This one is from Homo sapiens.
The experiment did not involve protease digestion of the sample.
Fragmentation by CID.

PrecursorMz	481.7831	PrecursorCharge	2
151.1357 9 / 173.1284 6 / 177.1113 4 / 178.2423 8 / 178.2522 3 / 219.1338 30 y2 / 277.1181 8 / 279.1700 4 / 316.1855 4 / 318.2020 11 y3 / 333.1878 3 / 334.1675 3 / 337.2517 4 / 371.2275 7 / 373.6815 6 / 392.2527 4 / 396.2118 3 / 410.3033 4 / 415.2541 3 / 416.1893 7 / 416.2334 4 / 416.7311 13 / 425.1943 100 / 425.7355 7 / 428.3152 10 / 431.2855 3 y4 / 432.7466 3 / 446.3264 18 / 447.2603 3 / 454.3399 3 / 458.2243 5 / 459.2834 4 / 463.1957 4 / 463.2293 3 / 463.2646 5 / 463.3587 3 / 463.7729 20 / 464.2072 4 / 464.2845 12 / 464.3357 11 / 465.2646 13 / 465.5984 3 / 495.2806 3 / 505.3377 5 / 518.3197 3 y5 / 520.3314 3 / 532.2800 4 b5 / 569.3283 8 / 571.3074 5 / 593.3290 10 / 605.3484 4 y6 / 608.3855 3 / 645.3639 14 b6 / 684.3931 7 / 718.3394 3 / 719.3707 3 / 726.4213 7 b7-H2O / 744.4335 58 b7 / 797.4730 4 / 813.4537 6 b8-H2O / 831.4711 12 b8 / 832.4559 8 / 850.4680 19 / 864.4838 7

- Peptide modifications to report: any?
  No modifications to list.

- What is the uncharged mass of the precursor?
  The calculation (m/z − 1.00728) × 2 returns 961.552 Da.

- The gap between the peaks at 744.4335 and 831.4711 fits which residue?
  The observed gap, 87.0376, agrees with the residue mass of serine (S), 87.0320.

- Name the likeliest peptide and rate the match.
  MLLSSLVSL
Estimated confidence: 0.99

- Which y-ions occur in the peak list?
  y2, y3, y4, y5 and y6.

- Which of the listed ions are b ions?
  b5, b6, b7 and b8.